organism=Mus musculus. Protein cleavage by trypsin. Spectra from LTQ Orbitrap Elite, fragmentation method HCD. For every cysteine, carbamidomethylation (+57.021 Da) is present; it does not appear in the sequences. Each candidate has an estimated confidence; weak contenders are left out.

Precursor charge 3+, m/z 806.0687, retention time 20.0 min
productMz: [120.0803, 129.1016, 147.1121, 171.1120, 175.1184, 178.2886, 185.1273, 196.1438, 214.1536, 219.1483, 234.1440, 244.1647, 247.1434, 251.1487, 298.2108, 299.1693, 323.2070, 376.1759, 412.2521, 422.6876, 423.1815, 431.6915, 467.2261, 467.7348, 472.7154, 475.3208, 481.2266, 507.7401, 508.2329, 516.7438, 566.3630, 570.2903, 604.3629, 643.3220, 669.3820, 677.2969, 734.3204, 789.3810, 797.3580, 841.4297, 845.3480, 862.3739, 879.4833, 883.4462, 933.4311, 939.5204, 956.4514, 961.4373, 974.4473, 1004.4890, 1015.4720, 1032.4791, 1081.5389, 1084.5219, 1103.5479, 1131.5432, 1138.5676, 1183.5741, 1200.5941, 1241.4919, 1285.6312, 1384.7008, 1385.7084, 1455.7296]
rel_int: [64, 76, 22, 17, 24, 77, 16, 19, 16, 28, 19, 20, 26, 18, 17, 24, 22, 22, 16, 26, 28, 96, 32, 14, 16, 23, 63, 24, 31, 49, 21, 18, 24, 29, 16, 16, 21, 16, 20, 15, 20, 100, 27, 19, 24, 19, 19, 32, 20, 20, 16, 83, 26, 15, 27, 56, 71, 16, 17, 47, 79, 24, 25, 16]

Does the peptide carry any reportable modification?
None to report.

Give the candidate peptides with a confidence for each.
- QNRYDGQVAVFGSDFQEKLSK (prob. 99%)

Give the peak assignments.
862.3739 [b7]; 431.6915 [b7++]; 1032.4791 [b9]; 1285.6312 [y11]; 129.1016 [y1-H2O]; 1138.5676 [y10]; 120.0803 [imm F]; 481.2266 [b8++]; 1131.5432 [b10]; 516.7438 [b9++]; 961.4373 [b8]; 508.2329 [b9-NH3++]; 643.3220 [y11++]; 219.1483 [int. VF-CO]; 423.1815 [b7-NH3++]; 879.4833 [y7]; 1103.5479 [a10]; 247.1434 [int. VF]; 422.6876 [b7-H2O++]; 1081.5389 [y9]; 1385.7084 [y12 iso1]; 604.3629 [y5]; 299.1693 [int. QVA]; 507.7401 [b9-H2O++]; 1384.7008 [y12]; 475.3208 [y4]; 147.1121 [y1]; 734.3204 [b6]; 1004.4890 [a9]; 845.3480 [b7-NH3]; 234.1440 [y2]; 171.1120 [int. VA]; 472.7154 [b8-NH3++]; 1455.7296 [y13]; 677.2969 [b5]